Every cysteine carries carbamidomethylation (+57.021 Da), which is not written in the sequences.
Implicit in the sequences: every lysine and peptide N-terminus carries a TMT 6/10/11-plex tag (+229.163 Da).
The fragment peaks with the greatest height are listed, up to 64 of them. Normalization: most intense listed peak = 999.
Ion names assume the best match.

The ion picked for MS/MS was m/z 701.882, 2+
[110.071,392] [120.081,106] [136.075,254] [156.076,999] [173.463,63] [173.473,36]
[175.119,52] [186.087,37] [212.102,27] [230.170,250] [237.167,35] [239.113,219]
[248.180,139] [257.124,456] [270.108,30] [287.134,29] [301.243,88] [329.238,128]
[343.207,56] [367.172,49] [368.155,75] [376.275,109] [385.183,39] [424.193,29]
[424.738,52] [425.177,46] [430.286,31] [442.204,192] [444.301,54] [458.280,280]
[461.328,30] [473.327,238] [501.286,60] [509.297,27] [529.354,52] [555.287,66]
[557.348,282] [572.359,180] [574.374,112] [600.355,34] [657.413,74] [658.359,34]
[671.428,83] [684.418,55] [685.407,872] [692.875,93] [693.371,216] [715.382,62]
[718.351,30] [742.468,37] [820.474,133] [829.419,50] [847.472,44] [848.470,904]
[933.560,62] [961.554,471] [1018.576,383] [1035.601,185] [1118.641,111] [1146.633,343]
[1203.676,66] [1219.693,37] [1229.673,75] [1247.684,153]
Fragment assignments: {"110.071": "H immonium", "136.075": "Y immonium", "156.076": "y1", "186.087": "internal GQ", "230.170": "intact tag", "239.113": "y2-H2O", "257.124": "y2", "287.134": "internal GQT", "301.243": "a1", "329.238": "b1", "367.172": "y3-H2O", "368.155": "y3-NH3", "385.183": "y3", "424.193": "y4-H2O", "425.177": "y4-NH3", "430.286": "a2", "442.204": "y4", "458.280": "b2", "529.354": "a3", "555.287": "y5", "557.348": "b3", "657.413": "a4", "685.407": "b4", "692.875": "p-H2O++", "693.371": "p-NH3++", "718.351": "y6", "820.474": "a5", "848.470": "b5", "933.560": "a6", "961.554": "b6", "1018.576": "b7", "1118.641": "a8", "1146.633": "b8", "1219.693": "a9", "1229.673": "b9-H2O", "1247.684": "b9"}
Top hit: VEVQYLGQTH [99%]
Modifications: only the fixed ones; Elemental formula: C60[13C]4H100N15[15N]O19; Calculated monoisotopic mass: 1401.7455 Da; Share of listed intensity explained: 79%; From protein: Ribosome-associated molecular chaperone SSB1 (SSB1, G0SCU5); Protein positions: 106-115

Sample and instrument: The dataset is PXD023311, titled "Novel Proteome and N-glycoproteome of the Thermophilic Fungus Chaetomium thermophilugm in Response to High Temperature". The sample is from Thermochaetoides thermophila. Conditions of this sample: strain: CGMCC 3.17990; material: mycelium; medium: CCM medium; time: 3 days growth; temperature: 30, 50 and 55 °C mixed in one TMT set; fraction: 16. Protease: trypsin. Acquisition: HCD on Q Exactive Plus.